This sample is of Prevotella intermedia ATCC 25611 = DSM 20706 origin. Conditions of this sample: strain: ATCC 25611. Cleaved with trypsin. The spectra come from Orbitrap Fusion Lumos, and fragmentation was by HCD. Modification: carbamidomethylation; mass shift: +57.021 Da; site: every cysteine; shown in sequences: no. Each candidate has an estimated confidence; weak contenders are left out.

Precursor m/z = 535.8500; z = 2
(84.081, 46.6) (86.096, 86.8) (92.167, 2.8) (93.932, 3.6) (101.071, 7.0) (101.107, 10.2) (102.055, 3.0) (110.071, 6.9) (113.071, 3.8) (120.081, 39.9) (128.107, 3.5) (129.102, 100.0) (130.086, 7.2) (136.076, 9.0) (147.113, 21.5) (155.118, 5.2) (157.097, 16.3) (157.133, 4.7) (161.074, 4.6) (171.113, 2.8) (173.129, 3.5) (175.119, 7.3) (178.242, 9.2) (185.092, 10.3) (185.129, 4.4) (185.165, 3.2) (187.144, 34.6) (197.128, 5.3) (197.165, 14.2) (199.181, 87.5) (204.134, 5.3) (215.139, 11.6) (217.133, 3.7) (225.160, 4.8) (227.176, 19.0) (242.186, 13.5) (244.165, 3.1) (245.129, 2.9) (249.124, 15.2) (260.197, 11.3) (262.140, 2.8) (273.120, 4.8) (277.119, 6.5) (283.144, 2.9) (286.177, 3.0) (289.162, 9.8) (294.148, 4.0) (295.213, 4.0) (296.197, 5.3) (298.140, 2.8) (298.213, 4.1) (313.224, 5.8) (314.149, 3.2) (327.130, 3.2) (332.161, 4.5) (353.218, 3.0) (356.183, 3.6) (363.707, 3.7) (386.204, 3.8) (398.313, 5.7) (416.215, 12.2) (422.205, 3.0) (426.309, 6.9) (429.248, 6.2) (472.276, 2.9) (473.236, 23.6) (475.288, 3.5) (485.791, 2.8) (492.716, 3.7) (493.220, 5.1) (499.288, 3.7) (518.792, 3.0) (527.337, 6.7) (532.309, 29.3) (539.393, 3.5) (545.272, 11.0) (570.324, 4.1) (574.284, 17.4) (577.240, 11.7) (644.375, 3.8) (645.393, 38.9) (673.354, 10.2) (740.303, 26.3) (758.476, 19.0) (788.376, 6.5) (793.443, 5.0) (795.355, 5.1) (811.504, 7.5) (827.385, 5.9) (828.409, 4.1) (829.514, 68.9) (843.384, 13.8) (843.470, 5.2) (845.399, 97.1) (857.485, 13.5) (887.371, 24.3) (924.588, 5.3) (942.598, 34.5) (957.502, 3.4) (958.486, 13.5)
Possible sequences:
* KLAIIGSQLK | 99%
Error: -0.5 ppm | Cleavages seen: 8 of 9 | Precursor neutral mass: 1069.685 Da
What each peak is: 84.081 is imm K-NH3, 86.096 is imm L/I, 101.071 is imm Q, 101.107 is a1, 129.102 is y1-H2O, 130.086 is y1-NH3, 147.113 is y1, 225.160 is b2-NH3, 242.186 is b2, 260.197 is y2, 273.120 is internal-GSQ, 295.213 is b3-H2O, 296.197 is b3-NH3, 298.213 is internal-LAI, 313.224 is b3, 386.204 is internal-IGSQ, 398.313 is a4, 426.309 is b4, 475.288 is y4, 527.337 is p-NH3^2, 532.309 is y5, 539.393 is b5, 645.393 is y6, 758.476 is y7, 811.504 is b8, 829.514 is y8, 924.588 is b9, 942.598 is y9